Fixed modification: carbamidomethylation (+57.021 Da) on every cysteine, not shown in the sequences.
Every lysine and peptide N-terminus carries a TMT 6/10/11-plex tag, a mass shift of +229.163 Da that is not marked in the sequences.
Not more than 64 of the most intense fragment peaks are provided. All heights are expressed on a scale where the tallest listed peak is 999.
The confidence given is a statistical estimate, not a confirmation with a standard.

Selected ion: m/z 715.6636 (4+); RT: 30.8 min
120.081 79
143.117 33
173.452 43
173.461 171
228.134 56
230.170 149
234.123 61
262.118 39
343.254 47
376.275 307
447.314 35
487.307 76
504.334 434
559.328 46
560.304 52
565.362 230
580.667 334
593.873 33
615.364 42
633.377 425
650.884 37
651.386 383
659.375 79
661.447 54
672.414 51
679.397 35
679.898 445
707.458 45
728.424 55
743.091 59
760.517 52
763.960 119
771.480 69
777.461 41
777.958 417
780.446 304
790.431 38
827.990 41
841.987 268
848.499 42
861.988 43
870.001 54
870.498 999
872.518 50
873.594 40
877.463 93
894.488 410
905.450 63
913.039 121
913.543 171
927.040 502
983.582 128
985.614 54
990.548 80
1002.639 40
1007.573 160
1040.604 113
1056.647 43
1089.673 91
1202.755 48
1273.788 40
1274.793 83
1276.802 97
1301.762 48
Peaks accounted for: F immonium at 120.08 | internal VQ at 228.13 | intact tag at 230.17 | internal NF-CO at 234.12 | internal NF at 262.12 | y1 at 376.28 | y2-NH3 at 487.31 | y2 at 504.33 | b3 at 560.30 | b6++ at 565.36 | b7++ at 593.87 | y3-H2O at 615.36 | y3 at 633.38 | b8++ at 651.39 | b4 at 659.38 | b9++ at 679.90 | b10++ at 728.42 | b11++ at 777.96 | y4 at 780.45 | b12++ at 841.99 | b13-NH3++ at 861.99 | b13++ at 870.50 | y5-NH3 at 877.46 | y5 at 894.49 | b14++ at 927.04 | b15++ at 983.58 | y6-NH3 at 990.55 | y6 at 1007.57 | b16++ at 1040.60 | b8 at 1301.76
ID: AVCVLKGDGPVQGIINFEQK
Estimated confidence: secure, 99%
Other contenders: none in contention
PTMs: only the fixed ones | Matched intensity: 73% | Bonds covered: 16 of 19 | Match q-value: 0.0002 | From protein: Superoxide dismutase [Cu-Zn] (SOD1, P00441) | Order not fixed by the main ion series: A1-C3, L5-K6

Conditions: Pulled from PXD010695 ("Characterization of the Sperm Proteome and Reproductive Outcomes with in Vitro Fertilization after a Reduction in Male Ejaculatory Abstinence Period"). The sample analysed here came from Homo sapiens. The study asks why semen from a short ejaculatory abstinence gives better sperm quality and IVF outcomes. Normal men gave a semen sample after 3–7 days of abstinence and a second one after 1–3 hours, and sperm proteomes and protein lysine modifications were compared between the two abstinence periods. The digesting enzyme was trypsin. The mass spectrometer used was Orbitrap Fusion, with HCD as the fragmentation method.